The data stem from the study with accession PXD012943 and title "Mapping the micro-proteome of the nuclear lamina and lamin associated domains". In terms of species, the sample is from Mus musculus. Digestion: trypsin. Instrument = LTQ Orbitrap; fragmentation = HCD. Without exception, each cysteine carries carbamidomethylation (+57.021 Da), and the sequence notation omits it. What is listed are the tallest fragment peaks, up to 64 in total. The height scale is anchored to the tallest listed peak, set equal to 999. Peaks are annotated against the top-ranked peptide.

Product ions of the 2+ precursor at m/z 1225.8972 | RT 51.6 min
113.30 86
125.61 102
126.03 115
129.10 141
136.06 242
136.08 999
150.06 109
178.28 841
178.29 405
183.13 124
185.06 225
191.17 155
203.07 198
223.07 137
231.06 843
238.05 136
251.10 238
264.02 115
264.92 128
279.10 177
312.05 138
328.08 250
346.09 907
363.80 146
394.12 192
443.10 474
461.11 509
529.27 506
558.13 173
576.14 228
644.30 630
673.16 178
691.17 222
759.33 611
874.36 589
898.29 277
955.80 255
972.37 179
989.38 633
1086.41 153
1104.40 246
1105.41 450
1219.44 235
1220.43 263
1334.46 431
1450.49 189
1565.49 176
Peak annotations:
150.06: y1
529.27: b4
644.30: b5
759.33: b6
874.36: b7
989.38: b8
1104.40: b9
1219.44: b10
1334.46: b11
1086.41: b9-H2O
346.09: int(DDD)
394.12: int(DDY)
461.11: int(DDDD)
136.08: Imm-Y
Best hit: KREDDDDDDDDDDDDDYDNM
Conf.: probable, 90%
Molecular formula: C91H127N25O53S; Precursor error: +2.7 ppm; Bond coverage: 9 of 19; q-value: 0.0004; Protein: Transcription initiation factor TFIID subunit 9 (Taf9, Q8VI33); Order not shown by the fragments: K1-D4, D12-N19